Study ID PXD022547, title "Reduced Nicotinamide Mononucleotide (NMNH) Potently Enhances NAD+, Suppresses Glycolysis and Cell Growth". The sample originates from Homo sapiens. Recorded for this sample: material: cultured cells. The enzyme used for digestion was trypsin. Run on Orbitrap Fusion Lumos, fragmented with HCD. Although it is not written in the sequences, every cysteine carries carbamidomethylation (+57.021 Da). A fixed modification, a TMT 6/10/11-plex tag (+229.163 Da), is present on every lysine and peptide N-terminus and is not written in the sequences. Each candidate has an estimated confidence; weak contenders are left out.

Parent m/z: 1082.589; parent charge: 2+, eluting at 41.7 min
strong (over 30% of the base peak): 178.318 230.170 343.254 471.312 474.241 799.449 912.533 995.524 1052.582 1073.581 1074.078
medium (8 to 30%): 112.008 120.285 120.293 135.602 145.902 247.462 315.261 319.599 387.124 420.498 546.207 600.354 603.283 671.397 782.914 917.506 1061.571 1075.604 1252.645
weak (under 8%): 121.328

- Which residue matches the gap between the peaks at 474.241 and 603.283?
  Gap of 129.042 observed, consistent with residue mass 129.043 for glutamate (E).

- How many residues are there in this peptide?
  Its length is 14 residues.

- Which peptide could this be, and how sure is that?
  LQEAQLYKEEGNQR - 0.99

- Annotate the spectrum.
  precursor-NH3 2+: 1074.078
whole tag: 230.170
b1: 343.254
y4: 474.241
precursor-H2O 2+: 1073.581
b2: 471.312
b5: 799.449
b6: 912.533
y8: 1252.645
y11 2+: 782.914
y5: 603.283
b3: 600.354
b4: 671.397
b7: 1075.604
a1: 315.261

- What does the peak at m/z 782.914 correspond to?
  The ion observed at m/z 782.914 is y11 2+. It represents the last 11 residues (AQLYKEEGNQR), charge 2+.

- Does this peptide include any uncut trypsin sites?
  1, on the C-terminal side of K8.

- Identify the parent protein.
  Tetratricopeptide repeat protein 9C (TTC9C, Q8N5M4), residues 5 to 18.